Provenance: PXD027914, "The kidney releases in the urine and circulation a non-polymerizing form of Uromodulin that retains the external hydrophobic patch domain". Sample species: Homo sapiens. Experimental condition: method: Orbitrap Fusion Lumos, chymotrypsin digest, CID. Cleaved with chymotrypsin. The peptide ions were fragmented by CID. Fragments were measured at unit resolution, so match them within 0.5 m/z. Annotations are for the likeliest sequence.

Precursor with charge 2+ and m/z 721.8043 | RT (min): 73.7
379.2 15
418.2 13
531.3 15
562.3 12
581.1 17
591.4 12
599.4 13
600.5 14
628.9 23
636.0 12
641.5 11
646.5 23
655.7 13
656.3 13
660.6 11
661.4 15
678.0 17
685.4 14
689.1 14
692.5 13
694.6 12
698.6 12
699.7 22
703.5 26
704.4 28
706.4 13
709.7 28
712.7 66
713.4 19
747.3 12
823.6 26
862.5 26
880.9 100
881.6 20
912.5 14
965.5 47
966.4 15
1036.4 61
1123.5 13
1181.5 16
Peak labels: a4 (379.2), y3 (418.2), y4 (531.3), b6 (581.1), b11^2 or y10-H2O^2 (591.4), y10^2 (600.5), y11^2 (628.9), y5 (646.5), precursor-H2O^2 (712.7), y6 (747.3), y7 (862.5), y8 (965.5), y8 isotope (966.4), y9 (1036.4), b11 (1181.5)
Candidates, best first:
  GEGYACDTDLRGW (confidence 98%)
Modified residues: none; Chemical formula: C61H87N17O22S; Source protein: Uromodulin (UMOD, P07911); Protein's organism: Homo sapiens; Neutral mass: 1441.594 Da; Order not shown by the fragments: G1-E2, G12-W13